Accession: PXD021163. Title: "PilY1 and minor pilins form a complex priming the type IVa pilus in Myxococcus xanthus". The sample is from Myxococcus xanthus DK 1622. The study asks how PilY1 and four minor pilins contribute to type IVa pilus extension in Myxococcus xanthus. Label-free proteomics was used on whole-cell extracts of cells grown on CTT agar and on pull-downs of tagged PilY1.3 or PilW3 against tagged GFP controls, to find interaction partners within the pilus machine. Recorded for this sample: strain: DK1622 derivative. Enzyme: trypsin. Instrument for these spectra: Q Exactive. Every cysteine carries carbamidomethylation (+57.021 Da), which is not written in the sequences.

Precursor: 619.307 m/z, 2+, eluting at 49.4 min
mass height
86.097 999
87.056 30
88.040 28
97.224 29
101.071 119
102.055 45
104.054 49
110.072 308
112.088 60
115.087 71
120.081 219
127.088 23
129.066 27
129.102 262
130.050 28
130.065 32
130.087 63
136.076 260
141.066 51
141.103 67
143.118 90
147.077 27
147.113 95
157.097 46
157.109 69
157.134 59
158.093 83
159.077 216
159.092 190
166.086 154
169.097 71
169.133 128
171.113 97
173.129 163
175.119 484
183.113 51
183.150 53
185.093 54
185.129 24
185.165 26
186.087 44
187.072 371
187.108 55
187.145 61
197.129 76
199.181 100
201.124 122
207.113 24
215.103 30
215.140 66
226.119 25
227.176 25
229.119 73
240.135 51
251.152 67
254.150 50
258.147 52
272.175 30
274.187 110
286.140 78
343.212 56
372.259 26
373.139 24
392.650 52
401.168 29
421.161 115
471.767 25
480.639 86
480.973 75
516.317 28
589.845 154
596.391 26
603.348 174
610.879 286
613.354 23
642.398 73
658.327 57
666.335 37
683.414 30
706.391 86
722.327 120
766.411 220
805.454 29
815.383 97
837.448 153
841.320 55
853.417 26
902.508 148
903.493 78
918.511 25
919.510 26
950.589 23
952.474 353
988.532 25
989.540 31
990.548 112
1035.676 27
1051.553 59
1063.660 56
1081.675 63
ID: DAVDAYSLEVR (prob. 99%)
Mods: none | Theoretical neutral mass: 1236.5986 Da | Cleavages seen: 8 of 10 | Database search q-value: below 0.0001 | Taxon: Myxococcus xanthus | Observed mass: 1236.599 Da | Residues the ladder does not order: D1-A2, L8-E9
Peak annotations: 86.10 imm L/I | 175.12 y1 | 187.07 b2 | 952.47 y8 | 136.08 imm Y | 766.41 y6 | 159.08 a2 | 603.35 y5 | 837.45 y7 | 274.19 y2 | 158.09 y1-NH3 | 286.14 b3 | 157.11 y1-H2O | 112.09 imm R-NH3 | 1051.55 y9 | 258.15 a3 | 102.06 imm E | 401.17 b4 | 516.32 y4 | 88.04 a1
Likely also present: RVVGLAPSIGIR/2 at m/z 619.39, with 596.39 b6 | 642.40 y6 | 1063.66 b11 | 1081.68 y11